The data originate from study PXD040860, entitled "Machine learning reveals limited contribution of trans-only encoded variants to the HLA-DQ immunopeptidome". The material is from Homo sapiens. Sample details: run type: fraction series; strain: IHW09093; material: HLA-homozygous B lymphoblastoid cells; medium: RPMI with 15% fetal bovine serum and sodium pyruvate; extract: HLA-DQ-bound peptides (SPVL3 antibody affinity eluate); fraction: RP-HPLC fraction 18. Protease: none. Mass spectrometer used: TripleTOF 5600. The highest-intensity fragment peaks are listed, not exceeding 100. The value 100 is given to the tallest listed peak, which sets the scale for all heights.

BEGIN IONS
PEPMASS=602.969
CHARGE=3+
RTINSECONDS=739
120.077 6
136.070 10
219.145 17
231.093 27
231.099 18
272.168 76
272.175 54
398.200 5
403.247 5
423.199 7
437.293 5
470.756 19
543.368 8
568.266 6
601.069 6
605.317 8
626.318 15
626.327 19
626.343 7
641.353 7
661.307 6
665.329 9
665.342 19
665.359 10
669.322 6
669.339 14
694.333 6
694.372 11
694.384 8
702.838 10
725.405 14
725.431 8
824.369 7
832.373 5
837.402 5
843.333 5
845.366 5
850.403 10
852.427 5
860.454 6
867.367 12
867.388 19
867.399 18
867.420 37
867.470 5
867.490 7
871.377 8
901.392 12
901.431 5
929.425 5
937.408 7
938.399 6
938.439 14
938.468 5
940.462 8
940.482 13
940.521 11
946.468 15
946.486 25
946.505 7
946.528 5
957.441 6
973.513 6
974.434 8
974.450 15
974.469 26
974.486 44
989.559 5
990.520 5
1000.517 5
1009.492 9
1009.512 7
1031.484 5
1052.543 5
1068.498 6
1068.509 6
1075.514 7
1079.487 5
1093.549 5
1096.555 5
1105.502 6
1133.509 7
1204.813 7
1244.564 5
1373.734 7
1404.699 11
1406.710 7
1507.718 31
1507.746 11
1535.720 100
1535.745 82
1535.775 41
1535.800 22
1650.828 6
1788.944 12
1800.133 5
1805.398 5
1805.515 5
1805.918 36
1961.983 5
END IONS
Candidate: FVRFDSDAASPRGEPR (confidence 0.90)
Molecular formula: C78H119N25O25
Theoretical neutral mass: 1805.8809 Da
Share of listed intensity explained: 27%
Bond coverage: 8 of 15
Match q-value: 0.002
Species: Homo sapiens
Measured neutral mass: 1805.885 Da
Assignments:
b14: 1535.72
y2: 272.18
y9^2: 470.76
b5: 665.34
b7: 867.40
a2: 219.15
b8: 938.44
y9: 940.48
y13: 1404.70
y6-17: 694.37
a14: 1507.75
b7-17: 850.40
y13^2: 702.84
b9: 1009.49
b13: 1406.71
y13-17^2: 694.33
a1: 120.08
a10: 1068.51
y8-17: 852.43
b10: 1096.56
b10-17: 1079.49
b3: 403.25